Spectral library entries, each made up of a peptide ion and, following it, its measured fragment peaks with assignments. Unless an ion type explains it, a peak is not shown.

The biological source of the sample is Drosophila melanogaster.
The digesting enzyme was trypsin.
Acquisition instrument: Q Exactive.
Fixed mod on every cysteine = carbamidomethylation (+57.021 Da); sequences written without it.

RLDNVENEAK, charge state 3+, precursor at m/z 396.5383
101.11 1.2 = immonium K
102.06 8.7 = immonium E
112.09 1.8 = immonium R-NH3
129.10 100.0 = y1-H2O
130.09 13.3 = y1-NH3
147.11 20.9 = y1
218.15 6.8 = y2
270.19 3.6 = b2
329.18 2.1 = y3-H2O
385.22 15.0 = b3
461.23 9.1 = y4
482.23 1.9 = b4-NH3
499.26 32.3 = b4
570.33 2.8 = a5
572.27 7.4 = y5-H2O
590.28 11.9 = y5
598.33 2.9 = b5
Confidence: secure, 99%

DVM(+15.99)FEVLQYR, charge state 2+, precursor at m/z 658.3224
101.07 3.7 = immonium Q
102.06 8.3 = immonium E
120.08 47.5 = immonium F
136.08 19.2 = immonium Y
175.12 24.7 = y1
187.11 56.1 = a2
201.12 20.1 = EV-CO internal
215.10 31.3 = b2
229.12 4.3 = EV internal
242.15 3.7 = LQ internal
267.12 18.7 = M(+15.99)F-CO internal
295.11 13.4 = M(+15.99)F internal
298.14 9.9 = b3-CH4SO
338.18 21.9 = y2
362.14 45.6 = b3
376.19 4.1 = FEV internal
424.15 16.3 = M(+15.99)FE internal
466.24 20.0 = y3
579.32 62.9 = y4
678.39 67.2 = y5
807.44 79.5 = y6
954.50 100.0 = y7
1037.54 23.1 = y8-CH4SO
1101.53 6.0 = y8
Confidence: secure, 99%

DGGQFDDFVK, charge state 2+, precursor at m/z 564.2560
101.07 15.0 = immonium Q
120.08 100.0 = immonium F
129.10 22.1 = y1-H2O
130.09 22.8 = y1-NH3
145.06 11.3 = a2
147.11 36.7 = y1
173.06 25.7 = b2
212.07 12.5 = b3-H2O
230.08 8.0 = b3
246.18 9.9 = y2
358.13 3.3 = b4
378.13 10.8 = FDD internal
393.25 9.4 = y3
508.28 9.3 = y4
623.31 26.3 = y5
770.37 23.7 = y6
Confidence: secure, 99%

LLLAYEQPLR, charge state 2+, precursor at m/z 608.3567
101.07 15.2 = immonium Q
136.08 47.8 = immonium Y
157.13 7.3 = LA-CO internal
175.12 14.5 = y1
185.13 10.4 = LA internal
199.18 88.9 = a2
227.18 79.9 = b2
385.25 14.7 = y3
496.29 10.5 = y4-NH3
513.32 24.5 = y4
642.36 12.5 = y5
805.41 100.0 = y6
876.45 79.1 = y7
989.54 89.4 = y8
Confidence: secure, 99%

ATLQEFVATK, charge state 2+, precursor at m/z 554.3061
101.07 13.7 = immonium Q
120.08 18.5 = immonium F
129.10 23.8 = y1-H2O
130.09 9.6 = y1-NH3
145.10 48.6 = a2
147.11 25.1 = y1
155.08 12.7 = b2-H2O
173.09 35.0 = b2
187.14 40.4 = TL-CO internal
197.13 8.4 = TL-H2O internal
215.14 14.1 = TL internal
242.15 29.3 = LQ internal
248.16 35.0 = y2
258.11 5.5 = QE internal
268.17 28.1 = b3-H2O
277.12 3.4 = EF internal
301.19 4.1 = y3-H2O
319.20 51.7 = y3
353.18 3.1 = LQE-H2O internal
358.18 3.8 = EFV-H2O internal
371.19 5.7 = LQE internal
376.19 2.7 = EFV internal
402.72 8.3 = y7-H2O++
405.18 7.2 = QEF internal
414.23 2.7 = b4
418.27 29.3 = y4
459.75 3.8 = y8-NH3++
565.33 44.4 = y5
676.36 4.9 = y6-H2O
694.38 100.0 = y6
804.42 10.9 = y7-H2O
805.41 74.7 = y7-NH3
822.43 71.2 = y7
935.52 46.4 = y8
Confidence: secure, 99%

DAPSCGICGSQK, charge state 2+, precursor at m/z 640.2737
129.10 27.1 = y1-H2O
130.09 4.9 = y1-NH3
133.04 12.8 = immonium C(cam)
147.11 15.6 = y1
159.08 41.8 = a2
187.07 13.5 = b2
258.14 6.8 = y2-NH3
305.09 3.9 = SCG internal
327.11 22.1 = PSC-H2O internal
345.12 4.0 = PSC internal
402.14 4.5 = PSCG internal
419.23 30.4 = y4
515.23 6.5 = PSCGI internal
547.24 100.0 = y10++
579.26 54.1 = y5
749.36 80.1 = y7
996.42 82.9 = y9
Confidence: secure, 99%